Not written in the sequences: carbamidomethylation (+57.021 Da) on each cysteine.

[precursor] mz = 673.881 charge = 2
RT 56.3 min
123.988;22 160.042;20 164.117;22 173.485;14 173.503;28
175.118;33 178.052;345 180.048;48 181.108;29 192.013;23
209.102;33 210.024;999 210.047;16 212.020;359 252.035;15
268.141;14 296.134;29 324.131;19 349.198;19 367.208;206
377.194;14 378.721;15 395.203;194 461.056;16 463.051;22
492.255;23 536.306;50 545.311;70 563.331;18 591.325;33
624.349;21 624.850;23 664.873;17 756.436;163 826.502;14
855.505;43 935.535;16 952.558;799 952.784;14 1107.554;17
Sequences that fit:
#1 VSAHPVPLNTGVR [0.99]
PTMs: none
Calculated mass: 1345.7466 Da
Backbone bonds with an ion: 6 of 12
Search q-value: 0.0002
From protein: N-myc-interactor (Nmi, O35309)
Protein positions: 136-148
Taxon: Mus musculus
Order taken from the database: S2-A3, P7-V12
Fragment annotation: y(9) (952.558), a(4) (367.208), b(4) (395.203), y(7) (756.436), y(10)^2 (545.311), y(10)-H2O^2 (536.306), y(8) (855.505), b(6) (591.325), y(1) (175.118), int(SAH) (296.134), y(12)^2+i (624.850), b(5) (492.255), y(12)^2 (624.349), a(6) (563.331), prec-H2O^2 (664.873), y(9)-NH3 (935.535), y(7)^2 (378.721), b(4)-H2O (377.194)

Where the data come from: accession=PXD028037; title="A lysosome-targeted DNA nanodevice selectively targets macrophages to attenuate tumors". In terms of species, the sample is from Mus musculus. Enzyme: trypsin. The fragmentation method was HCD, and the measurements were made on Orbitrap Fusion Lumos.